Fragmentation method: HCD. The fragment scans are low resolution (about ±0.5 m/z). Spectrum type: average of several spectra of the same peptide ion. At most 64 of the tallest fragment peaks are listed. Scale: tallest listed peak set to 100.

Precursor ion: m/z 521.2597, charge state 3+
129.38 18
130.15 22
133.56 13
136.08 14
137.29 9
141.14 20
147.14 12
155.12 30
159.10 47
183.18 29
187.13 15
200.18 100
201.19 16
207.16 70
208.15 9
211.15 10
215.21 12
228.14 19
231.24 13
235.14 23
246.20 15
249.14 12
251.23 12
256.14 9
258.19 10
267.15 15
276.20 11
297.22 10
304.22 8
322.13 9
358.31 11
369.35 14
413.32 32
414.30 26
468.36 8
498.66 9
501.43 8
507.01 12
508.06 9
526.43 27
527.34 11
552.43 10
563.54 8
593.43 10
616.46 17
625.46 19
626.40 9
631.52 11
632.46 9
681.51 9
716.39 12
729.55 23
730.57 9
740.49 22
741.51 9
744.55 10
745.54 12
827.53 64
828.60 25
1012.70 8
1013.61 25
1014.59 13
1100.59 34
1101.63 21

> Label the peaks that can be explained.
y1-NH3 130.15, y1 147.14, imm. W 159.10, a2 200.18, y3 2+ 207.16, b2-NH3 211.15, b2 228.14, y2-H2O 258.19, y2 276.20, b3-H2O 297.22, y3 413.32, y4 526.43, y4 isotope 527.34, y5 625.46, y5 isotope 626.40, y6 740.49, y6 isotope 741.51, y7 827.53, y7 isotope 828.60, y8 1013.61, y8 isotope 1014.59, y9 1100.59, y9 isotope 1101.63

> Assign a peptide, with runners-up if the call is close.
1. NISFSWSDVLHEK | 0.99

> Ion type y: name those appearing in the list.
y1, y2, y3, y4, y5, y6, y7, y8 and y9.